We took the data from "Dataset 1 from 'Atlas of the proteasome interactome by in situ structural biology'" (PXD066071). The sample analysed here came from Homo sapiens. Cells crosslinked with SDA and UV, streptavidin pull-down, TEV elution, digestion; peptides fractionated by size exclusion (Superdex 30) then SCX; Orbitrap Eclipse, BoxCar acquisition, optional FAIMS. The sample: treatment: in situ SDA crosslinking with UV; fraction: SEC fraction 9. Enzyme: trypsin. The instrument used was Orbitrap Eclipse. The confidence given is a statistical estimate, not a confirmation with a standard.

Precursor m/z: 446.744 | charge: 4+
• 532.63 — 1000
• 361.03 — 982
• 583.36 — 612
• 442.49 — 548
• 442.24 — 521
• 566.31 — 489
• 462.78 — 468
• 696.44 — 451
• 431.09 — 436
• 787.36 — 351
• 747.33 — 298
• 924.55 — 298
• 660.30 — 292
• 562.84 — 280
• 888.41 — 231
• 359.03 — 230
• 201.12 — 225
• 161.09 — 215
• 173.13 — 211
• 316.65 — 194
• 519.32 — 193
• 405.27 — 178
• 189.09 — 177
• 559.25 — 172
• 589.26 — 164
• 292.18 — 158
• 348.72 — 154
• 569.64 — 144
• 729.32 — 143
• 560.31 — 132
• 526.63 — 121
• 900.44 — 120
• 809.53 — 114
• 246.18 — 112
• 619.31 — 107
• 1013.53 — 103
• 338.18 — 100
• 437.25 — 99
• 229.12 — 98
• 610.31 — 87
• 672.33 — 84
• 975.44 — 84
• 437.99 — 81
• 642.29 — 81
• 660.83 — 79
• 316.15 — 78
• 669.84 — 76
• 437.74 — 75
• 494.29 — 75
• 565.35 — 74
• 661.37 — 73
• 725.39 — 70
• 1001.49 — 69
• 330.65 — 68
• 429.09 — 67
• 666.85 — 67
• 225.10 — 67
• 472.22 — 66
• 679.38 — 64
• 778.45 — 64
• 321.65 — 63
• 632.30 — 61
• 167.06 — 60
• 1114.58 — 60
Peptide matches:
  STDREASIDILHSIVK - 99%
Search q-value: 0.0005; Taxon: Homo sapiens; Observed mass: 1782.947 Da; Cleavage: one end was not made by the enzyme; Residues the ladder does not order: R4-E5, S13-I14, V15-K16
Annotated peaks: 532.63 (y14^3); 583.36 (y5); 442.49 (precursor-NH3^4); 442.24 (precursor-H2O^4); 566.31 (y15^3); 462.78 (y8^2); 696.44 (y6); 747.33 (b7); 924.55 (y8); 660.30 (b6); 562.84 (y10^2); 201.12 (int(SI)); 161.09 (a2); 173.13 (int(SI-CO)); 519.32 (y9^2); 405.27 (y7^2); 189.09 (b2); 589.26 (b5); 292.18 (y5^2); 348.72 (y6^2); 729.32 (b7-H2O); 809.53 (y7); 246.18 (y2); 338.18 (int(LHS)); 437.25 (int(HSIV)); 229.12 (int(ID)); 975.44 (b9); 642.29 (b6-H2O); 660.83 (b12-H2O^2); 316.15 (int(SID)); 669.84 (b12^2); 494.29 (y13^3); 565.35 (y5-H2O); 330.65 (b6^2); 225.10 (int(HS)); 472.22 (int(DREA)); 321.65 (b6-H2O^2); 632.30 (a6)